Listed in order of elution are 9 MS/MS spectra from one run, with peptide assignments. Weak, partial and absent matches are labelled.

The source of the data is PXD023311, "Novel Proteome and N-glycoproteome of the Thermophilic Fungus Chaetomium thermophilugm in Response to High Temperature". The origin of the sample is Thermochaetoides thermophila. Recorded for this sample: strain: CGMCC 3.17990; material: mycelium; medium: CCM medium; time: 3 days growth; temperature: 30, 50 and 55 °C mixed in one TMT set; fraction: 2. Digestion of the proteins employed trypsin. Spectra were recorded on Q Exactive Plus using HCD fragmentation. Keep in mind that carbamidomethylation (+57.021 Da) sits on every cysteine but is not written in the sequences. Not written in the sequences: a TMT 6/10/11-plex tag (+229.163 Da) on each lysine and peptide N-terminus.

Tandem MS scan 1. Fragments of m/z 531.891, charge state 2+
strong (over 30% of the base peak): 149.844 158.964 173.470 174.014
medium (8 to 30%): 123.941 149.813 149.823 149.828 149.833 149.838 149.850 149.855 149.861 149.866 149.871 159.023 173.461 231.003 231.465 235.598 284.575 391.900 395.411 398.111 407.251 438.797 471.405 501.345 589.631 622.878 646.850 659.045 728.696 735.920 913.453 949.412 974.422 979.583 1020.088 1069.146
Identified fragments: no ion series assigned
Interpretation: not identified

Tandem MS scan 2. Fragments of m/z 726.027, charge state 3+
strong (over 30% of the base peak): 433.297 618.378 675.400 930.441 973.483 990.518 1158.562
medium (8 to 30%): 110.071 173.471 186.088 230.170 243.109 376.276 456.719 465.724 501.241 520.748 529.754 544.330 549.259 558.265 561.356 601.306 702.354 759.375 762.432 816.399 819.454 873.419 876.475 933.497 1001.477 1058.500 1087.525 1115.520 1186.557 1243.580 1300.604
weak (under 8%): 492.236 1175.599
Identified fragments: no ion series assigned
Interpretation: not identified

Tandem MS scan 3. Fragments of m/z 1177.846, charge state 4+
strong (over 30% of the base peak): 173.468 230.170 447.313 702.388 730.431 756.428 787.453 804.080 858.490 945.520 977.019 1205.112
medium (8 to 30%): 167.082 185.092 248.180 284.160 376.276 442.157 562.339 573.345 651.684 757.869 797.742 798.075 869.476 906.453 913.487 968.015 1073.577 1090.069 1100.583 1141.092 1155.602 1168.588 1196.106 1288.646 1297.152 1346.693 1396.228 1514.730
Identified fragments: no ion series assigned
Interpretation: not identified

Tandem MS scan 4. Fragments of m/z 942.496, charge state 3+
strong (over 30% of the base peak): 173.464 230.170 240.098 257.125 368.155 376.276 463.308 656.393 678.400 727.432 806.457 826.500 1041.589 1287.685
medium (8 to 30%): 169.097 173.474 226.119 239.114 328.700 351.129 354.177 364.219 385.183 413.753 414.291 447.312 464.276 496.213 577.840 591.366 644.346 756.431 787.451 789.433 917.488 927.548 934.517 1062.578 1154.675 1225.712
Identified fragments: 230.170 -> cleaved tag | 376.276 -> y1 | 656.393 -> b6 | 927.548 -> b9
Interpretation: IGAGGAVTALSTPEGEREEM(ox)FTK [55%]

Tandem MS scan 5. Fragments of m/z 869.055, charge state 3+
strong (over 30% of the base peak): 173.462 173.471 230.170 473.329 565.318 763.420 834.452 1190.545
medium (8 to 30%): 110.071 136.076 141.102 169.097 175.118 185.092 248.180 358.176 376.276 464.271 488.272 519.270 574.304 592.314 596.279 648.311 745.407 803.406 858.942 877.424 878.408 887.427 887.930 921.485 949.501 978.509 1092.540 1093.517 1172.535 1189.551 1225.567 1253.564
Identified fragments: no ion series assigned
Interpretation: unknown

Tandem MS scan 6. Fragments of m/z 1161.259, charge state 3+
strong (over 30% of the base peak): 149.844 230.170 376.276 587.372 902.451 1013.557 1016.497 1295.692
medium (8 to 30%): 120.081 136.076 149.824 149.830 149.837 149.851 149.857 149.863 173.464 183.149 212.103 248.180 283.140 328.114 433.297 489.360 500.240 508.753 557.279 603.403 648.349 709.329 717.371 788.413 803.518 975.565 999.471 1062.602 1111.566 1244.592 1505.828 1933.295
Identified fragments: no ion series assigned
Interpretation: unidentified

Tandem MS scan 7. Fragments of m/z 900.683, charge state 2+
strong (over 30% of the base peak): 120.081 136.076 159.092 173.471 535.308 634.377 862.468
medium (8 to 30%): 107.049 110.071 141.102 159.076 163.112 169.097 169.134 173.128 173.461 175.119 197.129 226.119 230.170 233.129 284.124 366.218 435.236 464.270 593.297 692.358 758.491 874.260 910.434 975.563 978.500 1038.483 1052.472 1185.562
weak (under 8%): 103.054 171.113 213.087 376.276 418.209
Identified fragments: no ion series assigned
Interpretation: none found

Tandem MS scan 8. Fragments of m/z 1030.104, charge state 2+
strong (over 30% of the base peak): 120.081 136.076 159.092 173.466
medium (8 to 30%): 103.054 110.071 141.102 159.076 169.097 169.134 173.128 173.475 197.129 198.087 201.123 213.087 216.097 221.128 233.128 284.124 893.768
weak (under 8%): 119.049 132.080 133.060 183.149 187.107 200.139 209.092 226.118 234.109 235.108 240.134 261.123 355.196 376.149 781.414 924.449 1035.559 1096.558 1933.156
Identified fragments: no ion series assigned
Interpretation: no peptide assigned

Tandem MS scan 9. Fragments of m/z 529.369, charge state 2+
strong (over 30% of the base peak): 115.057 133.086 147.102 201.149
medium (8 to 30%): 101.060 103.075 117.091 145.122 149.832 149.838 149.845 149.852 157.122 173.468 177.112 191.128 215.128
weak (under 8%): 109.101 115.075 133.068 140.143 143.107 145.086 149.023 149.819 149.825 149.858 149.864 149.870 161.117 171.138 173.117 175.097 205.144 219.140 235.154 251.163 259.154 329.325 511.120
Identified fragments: no ion series assigned
Interpretation: unassigned